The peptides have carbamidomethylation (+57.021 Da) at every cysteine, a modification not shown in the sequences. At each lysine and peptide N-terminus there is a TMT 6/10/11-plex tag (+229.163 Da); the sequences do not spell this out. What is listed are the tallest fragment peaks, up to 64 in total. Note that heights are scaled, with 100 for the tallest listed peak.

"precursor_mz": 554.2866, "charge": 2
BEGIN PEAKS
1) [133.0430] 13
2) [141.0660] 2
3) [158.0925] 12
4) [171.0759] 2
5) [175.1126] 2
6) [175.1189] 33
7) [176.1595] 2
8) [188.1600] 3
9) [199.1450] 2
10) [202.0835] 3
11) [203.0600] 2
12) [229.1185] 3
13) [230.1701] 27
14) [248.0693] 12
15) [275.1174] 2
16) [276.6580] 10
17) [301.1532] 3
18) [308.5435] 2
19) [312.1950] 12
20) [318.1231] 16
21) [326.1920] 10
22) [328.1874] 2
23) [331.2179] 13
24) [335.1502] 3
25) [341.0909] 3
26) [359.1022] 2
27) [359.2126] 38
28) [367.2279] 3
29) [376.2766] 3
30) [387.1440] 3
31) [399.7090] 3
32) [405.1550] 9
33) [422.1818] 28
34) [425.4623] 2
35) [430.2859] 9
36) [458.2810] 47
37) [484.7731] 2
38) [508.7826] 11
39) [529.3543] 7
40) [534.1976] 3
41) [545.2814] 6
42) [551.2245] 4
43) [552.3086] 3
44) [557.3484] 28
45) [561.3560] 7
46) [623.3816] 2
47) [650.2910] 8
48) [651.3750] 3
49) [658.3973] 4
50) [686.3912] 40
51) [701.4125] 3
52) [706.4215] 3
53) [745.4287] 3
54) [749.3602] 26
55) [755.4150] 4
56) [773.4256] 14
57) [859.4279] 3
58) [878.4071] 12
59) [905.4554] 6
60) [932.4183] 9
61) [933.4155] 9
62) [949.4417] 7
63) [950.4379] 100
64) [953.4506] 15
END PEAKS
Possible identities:
- EVVESCR [confident, 99%]
PTMs: only the fixed ones
Molecular formula: C42[13C]4H79N12[15N]O16S
Precursor error: -0.6 ppm
Explained intensity: 61%
Cleavages seen: 6 of 6
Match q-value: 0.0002
Protein match: UDP-glucose 6-dehydrogenase (UGDH, O60701)
Residues whose order the peaks leave open: none
What each peak is:
BEGIN PEAKS
1) [133.0430] 13 <immonium C(cam)>
2) [141.0660] 2 <?>
3) [158.0925] 12 <y1-NH3+>
4) [171.0759] 2 <?>
5) [175.1126] 2 <?>
6) [175.1189] 33 <y1+>
7) [176.1595] 2 <?>
8) [188.1600] 3 <?>
9) [199.1450] 2 <internal-VV>
10) [202.0835] 3 <?>
11) [203.0600] 2 <?>
12) [229.1185] 3 <internal-VE>
13) [230.1701] 27 <cleaved tag>
14) [248.0693] 12 <internal-SC>
15) [275.1174] 2 <?>
16) [276.6580] 10 <?>
17) [301.1532] 3 <?>
18) [308.5435] 2 <?>
19) [312.1950] 12 <?>
20) [318.1231] 16 <y2-NH3+>
21) [326.1920] 10 <?>
22) [328.1874] 2 <internal-VVE>
23) [331.2179] 13 <a1+>
24) [335.1502] 3 <y2+>
25) [341.0909] 3 <?>
26) [359.1022] 2 <?>
27) [359.2126] 38 <b1+>
28) [367.2279] 3 <?>
29) [376.2766] 3 <?>
30) [387.1440] 3 <?>
31) [399.7090] 3 <?>
32) [405.1550] 9 <y3-NH3+>
33) [422.1818] 28 <y3+>
34) [425.4623] 2 <?>
35) [430.2859] 9 <a2+>
36) [458.2810] 47 <b2+>
37) [484.7731] 2 <?>
38) [508.7826] 11 <?>
39) [529.3543] 7 <a3+>
40) [534.1976] 3 <y4-NH3+>
41) [545.2814] 6 <prec-H2O++>
42) [551.2245] 4 <y4+>
43) [552.3086] 3 <?>
44) [557.3484] 28 <b3+>
45) [561.3560] 7 <?>
46) [623.3816] 2 <?>
47) [650.2910] 8 <y5+>
48) [651.3750] 3 <?>
49) [658.3973] 4 <a4+>
50) [686.3912] 40 <b4+>
51) [701.4125] 3 <?>
52) [706.4215] 3 <?>
53) [745.4287] 3 <a5+>
54) [749.3602] 26 <y6+>
55) [755.4150] 4 <b5-H2O+>
56) [773.4256] 14 <b5+>
57) [859.4279] 3 <?>
58) [878.4071] 12 <?>
59) [905.4554] 6 <?>
60) [932.4183] 9 <?>
61) [933.4155] 9 <?>
62) [949.4417] 7 <?>
63) [950.4379] 100 <?>
64) [953.4506] 15 <?>
END PEAKS

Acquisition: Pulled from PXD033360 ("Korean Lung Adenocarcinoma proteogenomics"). This one is from Homo sapiens. Sample details: material: lung tissue; clinical group: never-smoker lung adenocarcinoma without EGFR or ALK alteration; extract: tryptic peptides, high-pH reversed-phase fraction, global proteome; fraction: 10. Enzyme used for proteolysis: trypsin. Run on Q Exactive, fragmented with HCD.